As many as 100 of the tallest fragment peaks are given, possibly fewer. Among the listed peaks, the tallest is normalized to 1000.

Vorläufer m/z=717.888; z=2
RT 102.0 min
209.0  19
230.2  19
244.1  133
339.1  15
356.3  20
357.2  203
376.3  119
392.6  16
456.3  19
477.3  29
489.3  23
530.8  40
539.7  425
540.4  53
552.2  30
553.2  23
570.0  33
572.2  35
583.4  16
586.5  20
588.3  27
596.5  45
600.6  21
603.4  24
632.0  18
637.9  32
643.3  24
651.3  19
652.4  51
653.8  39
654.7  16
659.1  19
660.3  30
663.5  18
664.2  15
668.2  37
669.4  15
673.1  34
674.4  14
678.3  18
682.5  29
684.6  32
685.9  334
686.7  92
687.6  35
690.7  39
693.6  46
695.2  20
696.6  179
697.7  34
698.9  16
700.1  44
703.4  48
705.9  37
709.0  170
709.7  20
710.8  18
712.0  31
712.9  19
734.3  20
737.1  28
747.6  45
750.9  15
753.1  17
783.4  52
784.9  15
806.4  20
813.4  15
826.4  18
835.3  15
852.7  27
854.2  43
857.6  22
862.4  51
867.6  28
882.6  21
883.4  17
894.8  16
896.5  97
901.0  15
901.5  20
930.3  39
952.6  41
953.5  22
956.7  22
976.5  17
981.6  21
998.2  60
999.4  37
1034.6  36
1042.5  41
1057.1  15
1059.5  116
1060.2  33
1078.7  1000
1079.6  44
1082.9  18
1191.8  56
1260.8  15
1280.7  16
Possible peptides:
* NEIPEEALYK[+229.1629] (confidence 0.99)
Formula: C62[13C]4H104N13[15N]O21; Calculated monoisotopic mass: 1433.7605 Da; Explained intensity: 49%; Cleavages seen: 7 of 9; From protein: Plasma membrane calcium-transporting ATPase 1 (Atp2b1, G5E829); Taxon: Mus musculus; Residues the ladder does not order: N1-E2, E6-A7
Annotation: 244.1 b2, 357.2 b3, 376.3 y1, 539.7 y7 2+, 596.5 y8 2+, 652.4 y3, 709.0 p-H2O 2+, 783.4 b7, 852.7 y5, 896.5 b8, 981.6 y6, 1042.5 b9-NH3, 1059.5 b9, 1078.7 y7, 1079.6 y7 isotope, 1191.8 y8

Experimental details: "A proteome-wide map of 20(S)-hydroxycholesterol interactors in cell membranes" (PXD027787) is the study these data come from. The sample was taken from Mus musculus. Sample details: strain: NIH3T3; material: cell lysate; extract: biotinylated 20(S)-hydroxycholesterol probe pulldown; method: TMT6plex labelling, real-time search. Cleavage enzyme: trypsin. Fragmentation: CID. Low-resolution MS/MS; allow 0.5 m/z on fragment masses.